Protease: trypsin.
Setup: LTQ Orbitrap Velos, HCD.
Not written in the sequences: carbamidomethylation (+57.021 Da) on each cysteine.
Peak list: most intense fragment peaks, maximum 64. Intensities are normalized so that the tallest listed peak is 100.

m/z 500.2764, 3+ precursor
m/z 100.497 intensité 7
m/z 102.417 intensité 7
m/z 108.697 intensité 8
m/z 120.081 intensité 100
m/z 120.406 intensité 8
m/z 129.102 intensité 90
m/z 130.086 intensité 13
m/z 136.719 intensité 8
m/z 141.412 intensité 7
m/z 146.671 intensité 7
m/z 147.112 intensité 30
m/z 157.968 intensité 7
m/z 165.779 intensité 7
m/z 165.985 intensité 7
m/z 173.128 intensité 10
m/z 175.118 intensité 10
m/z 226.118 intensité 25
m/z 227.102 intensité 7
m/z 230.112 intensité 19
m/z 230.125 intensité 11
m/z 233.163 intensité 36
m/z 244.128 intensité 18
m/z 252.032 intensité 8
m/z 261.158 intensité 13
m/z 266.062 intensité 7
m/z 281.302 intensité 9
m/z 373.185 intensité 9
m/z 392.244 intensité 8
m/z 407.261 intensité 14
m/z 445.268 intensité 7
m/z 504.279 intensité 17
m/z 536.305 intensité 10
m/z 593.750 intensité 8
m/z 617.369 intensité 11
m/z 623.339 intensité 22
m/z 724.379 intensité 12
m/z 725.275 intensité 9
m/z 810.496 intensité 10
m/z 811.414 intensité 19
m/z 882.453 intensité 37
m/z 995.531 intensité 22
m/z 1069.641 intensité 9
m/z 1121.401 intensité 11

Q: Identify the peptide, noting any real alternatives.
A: LFDKIASTSEFLK - firm, 99%

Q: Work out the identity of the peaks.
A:
120.081  immonium F
129.102  y1-H2O
130.086  y1-NH3
147.112  y1
233.163  a2
244.128  b4-NH3++
261.158  b2
407.261  y3
504.279  b4
536.305  y4
623.339  y5
724.379  y6
811.414  y7
882.453  y8
995.531  y9

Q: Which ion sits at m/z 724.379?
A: That peak, m/z 724.379, is y6: the last 6 residues (TSEFLK), charge 1+.